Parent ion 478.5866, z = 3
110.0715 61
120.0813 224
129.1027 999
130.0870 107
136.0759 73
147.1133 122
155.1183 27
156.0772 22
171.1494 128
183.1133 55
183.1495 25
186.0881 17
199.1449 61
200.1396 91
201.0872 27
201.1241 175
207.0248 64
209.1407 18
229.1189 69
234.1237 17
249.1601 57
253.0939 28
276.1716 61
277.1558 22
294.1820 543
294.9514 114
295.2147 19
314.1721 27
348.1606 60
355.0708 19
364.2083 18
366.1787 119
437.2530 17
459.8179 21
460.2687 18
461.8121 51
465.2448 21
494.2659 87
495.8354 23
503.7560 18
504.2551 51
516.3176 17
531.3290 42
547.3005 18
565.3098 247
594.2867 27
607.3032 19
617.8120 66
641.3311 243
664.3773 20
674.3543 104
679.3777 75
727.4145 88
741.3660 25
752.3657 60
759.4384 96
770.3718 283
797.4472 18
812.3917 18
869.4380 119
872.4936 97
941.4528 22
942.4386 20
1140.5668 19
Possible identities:
1. AKLDHVQ(+0.98)FAEFK: 0.99
PTMs: deamidation on Q7
Precursor mass error: +2.0 ppm
Intensity explained: 71%
Residues whose order the peaks leave open: A1-K2, L3-D4, A9-E10
Annotation:
- 147.1133: y_1 +K
- 294.1820: y_2 +F
- 494.2659: y_4 +AE
- 641.3311: y_5 +F
- 770.3718: y_6 +Q(+0.98)
- 869.4380: y_7 +V
- 503.7560: y_8 2+ +H
- 617.8120: y_10 2+ +LD
- 200.1396: b_2 +AK
- 565.3098: b_5 +LDH
- 664.3773: b_6 +V
- 1140.5668: b_10
- 129.1027: y_1-H2O
- 130.0870: y_1-NH3
- 276.1716: y_2-H2O
- 277.1558: y_2-NH3
- 752.3657: y_6-H2O
- 183.1133: b_2-NH3
- 295.2147: b_3-H2O
- 547.3005: b_5-H2O
- 201.0872: AE internal
- 201.1241: LD-CO internal
- 229.1189: LD internal
- 253.0939: DH internal
- 366.1787: LDH internal
- 465.2448: LDHV internal
- 110.0715: Imm-H
- 120.0813: Imm-F

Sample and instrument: Source organism: Homo sapiens. Digestion: trypsin. Acquired with HCD fragmentation.